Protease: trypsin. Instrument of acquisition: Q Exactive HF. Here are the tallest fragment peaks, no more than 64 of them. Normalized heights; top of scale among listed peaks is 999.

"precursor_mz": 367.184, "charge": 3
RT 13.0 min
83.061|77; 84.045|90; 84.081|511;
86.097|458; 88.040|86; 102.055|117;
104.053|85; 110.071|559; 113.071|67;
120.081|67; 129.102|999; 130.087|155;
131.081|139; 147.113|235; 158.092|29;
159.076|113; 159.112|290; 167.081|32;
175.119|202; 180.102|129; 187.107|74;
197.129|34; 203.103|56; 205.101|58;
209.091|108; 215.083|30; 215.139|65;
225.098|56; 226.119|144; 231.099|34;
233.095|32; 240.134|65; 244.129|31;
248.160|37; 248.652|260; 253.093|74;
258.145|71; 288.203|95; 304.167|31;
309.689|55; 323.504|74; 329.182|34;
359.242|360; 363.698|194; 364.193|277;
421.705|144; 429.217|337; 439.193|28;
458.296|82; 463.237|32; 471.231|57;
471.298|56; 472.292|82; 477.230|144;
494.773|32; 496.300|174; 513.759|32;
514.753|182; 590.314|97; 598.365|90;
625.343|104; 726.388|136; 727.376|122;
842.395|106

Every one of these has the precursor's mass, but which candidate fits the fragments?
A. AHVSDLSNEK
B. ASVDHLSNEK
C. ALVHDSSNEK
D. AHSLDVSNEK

B fits best. Tally of matched b and y ions: 4 for A, 11 for B, 3 for C and 3 for D.

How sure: near certain
Fragment ions: 147.113 y1; 477.230 y4; 590.314 y5; 727.376 y6; 364.193 y6 2+; 842.395 y7; 421.705 y7 2+; 471.231 y8 2+; 514.753 y9 2+; 159.076 b2; 258.145 b3; 129.102 y1-H2O; 130.087 y1-NH3; 240.134 b3-H2O; 131.081 a2; 439.193 int SVDH; 84.045 immonium E-H2O; 84.081 immonium K-NH3; 86.097 immonium L/I; 88.040 immonium D; 102.055 immonium E; 110.071 immonium H